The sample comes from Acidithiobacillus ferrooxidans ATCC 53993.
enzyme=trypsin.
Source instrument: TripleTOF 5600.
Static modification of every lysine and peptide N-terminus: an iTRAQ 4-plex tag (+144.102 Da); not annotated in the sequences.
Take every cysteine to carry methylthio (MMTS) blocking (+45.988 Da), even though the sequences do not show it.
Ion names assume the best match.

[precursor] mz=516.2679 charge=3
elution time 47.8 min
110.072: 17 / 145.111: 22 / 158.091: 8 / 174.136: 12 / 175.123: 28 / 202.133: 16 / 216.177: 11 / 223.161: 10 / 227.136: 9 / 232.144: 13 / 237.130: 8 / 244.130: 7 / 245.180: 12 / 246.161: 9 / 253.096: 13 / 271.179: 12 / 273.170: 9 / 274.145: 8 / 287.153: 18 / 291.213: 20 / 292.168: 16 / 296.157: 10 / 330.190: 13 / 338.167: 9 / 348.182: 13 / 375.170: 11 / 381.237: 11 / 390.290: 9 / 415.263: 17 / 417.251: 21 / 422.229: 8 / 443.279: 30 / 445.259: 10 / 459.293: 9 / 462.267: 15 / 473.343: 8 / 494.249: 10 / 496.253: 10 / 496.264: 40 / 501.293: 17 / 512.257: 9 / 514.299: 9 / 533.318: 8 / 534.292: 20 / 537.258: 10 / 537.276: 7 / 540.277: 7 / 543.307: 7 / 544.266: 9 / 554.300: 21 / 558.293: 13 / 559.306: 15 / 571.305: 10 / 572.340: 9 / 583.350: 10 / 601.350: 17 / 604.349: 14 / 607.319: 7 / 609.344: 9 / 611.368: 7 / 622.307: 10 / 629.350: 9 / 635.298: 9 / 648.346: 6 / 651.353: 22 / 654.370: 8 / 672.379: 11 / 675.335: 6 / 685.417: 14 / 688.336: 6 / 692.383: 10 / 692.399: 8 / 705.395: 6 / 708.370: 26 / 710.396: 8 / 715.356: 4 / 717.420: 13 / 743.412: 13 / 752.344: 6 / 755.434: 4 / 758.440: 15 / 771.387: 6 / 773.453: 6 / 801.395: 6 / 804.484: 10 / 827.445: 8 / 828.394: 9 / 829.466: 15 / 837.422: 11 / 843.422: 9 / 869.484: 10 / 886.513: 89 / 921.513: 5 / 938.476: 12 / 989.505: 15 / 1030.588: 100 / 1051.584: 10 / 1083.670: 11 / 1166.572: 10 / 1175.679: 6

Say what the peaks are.
417.251 y3 +IER, 554.300 y4 +H, 651.353 y5 +P, 708.370 y6 +G, 837.422 y7 +E, 938.476 y8 +T, 1166.572 y10 +DL, 381.237 b2 +VH, 496.264 b3 +D, 609.344 b4 +L, 710.396 b5 +T, 158.091 y1-NH3, 537.276 y4-NH3, 692.383 b5-H2O, 110.072 imm H

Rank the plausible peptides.
VHDLTEGPHIER
Confidence: 0.99

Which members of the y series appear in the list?
y3, y4, y5, y6, y7, y8 and y10.